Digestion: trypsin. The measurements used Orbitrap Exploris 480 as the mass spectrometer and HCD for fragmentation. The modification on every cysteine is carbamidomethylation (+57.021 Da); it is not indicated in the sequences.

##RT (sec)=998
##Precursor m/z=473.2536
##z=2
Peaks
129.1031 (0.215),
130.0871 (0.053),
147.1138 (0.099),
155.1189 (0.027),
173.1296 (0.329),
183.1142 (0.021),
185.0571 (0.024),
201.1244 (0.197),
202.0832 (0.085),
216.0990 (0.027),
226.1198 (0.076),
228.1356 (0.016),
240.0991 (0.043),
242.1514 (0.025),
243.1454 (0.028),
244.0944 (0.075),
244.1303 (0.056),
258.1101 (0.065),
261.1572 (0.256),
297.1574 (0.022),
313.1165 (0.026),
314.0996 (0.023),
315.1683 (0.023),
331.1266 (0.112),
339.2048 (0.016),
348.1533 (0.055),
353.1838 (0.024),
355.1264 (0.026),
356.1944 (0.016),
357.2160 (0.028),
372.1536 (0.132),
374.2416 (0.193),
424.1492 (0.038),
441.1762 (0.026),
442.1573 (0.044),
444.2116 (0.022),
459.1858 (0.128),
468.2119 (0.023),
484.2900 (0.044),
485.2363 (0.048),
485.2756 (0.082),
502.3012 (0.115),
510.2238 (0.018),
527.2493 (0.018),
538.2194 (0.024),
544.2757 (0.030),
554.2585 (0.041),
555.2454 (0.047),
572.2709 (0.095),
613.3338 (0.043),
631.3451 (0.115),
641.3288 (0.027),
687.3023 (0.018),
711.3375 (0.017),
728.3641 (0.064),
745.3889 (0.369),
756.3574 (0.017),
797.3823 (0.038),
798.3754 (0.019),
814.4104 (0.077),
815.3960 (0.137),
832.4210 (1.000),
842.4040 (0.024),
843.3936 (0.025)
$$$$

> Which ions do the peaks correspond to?
147.1138 is y_1, 261.1572 is y_2, 374.2416 is y_3, 502.3012 is y_4, 631.3451 is y_5, 745.3889 is y_6, 832.4210 is y_7, 201.1244 is b_2, 315.1683 is b_3, 444.2116 is b_4, 572.2709 is b_5, 129.1031 is y_1-H2O, 130.0871 is y_1-NH3, 243.1454 is y_2-H2O, 244.1303 is y_2-NH3, 357.2160 is y_3-NH3, 484.2900 is y_4-H2O, 485.2756 is y_4-NH3, 613.3338 is y_5-H2O, 728.3641 is y_6-NH3, 814.4104 is y_7-H2O, 815.3960 is y_7-NH3, 183.1142 is b_2-H2O, 297.1574 is b_3-H2O, 554.2585 is b_5-H2O, 555.2454 is b_5-NH3, 173.1296 is a_2, 544.2757 is a_5, 202.0832 is int SN, 216.0990 is int NE-CO, 228.1356 is int LN, 240.0991 is int EQ-H2O, 242.1514 is int QL, 244.0944 is int NE, 258.1101 is int EQ, 313.1165 is int SNE-H2O, 331.1266 is int SNE, 356.1944 is int QLN, 372.1536 is int NEQ, 459.1858 is int SNEQ, 485.2363 is int NEQL

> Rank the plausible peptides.
ISNEQLNK
How sure: high, 99%

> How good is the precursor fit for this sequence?
Theoretical m/z 473.2536; mass error -0.1 ppm.

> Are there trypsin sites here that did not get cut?
None.

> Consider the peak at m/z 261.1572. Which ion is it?
The signal at m/z 261.1572 is annotated y_2: the last 2 residues (NK), charge 1+.

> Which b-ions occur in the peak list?
b2, b3, b4 and b5.